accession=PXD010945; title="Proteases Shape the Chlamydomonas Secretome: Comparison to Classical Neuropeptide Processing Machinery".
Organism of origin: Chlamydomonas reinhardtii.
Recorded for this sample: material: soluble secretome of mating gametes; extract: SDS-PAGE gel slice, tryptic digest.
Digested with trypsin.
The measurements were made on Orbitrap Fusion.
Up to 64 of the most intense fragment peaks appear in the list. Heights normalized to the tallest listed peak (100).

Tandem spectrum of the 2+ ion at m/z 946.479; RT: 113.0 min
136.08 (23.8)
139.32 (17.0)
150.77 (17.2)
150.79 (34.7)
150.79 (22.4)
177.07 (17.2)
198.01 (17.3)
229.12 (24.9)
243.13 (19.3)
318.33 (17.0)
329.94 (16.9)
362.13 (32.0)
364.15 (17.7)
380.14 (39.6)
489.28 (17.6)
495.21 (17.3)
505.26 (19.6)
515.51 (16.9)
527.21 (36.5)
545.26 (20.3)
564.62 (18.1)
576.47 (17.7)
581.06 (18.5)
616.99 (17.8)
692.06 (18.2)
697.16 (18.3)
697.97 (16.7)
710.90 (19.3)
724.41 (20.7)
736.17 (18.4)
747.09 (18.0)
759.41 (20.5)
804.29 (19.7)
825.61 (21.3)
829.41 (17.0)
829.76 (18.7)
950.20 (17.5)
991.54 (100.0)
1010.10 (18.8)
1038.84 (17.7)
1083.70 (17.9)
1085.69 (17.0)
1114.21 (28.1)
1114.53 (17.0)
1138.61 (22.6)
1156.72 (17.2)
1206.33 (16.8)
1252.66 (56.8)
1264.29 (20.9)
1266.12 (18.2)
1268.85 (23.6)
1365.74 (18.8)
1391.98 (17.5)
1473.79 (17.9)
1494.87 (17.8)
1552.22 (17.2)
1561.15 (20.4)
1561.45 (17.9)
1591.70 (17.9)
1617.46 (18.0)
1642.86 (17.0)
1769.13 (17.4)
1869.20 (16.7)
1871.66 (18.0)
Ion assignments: 505.26 (y4), 991.54 (y8), 1138.61 (y9), 1252.66 (y10), 1365.74 (y11), 380.14 (b3), 527.21 (b4), 362.13 (b3-H2O), 364.15 (int(SEF)), 136.08 (immonium Y)
Candidate: YSEFINFPIYLQTEK (fairly high)
Modified residues: none
Calculated mass: 1890.9404 Da
Explained intensity: 26%
Source protein: Heat shock protein 90B (HSP90B, A0A220IUF1)
Taxon: Chlamydomonas reinhardtii
Stretches of unproven order: Y1-E3, P8-L11, Q12-K15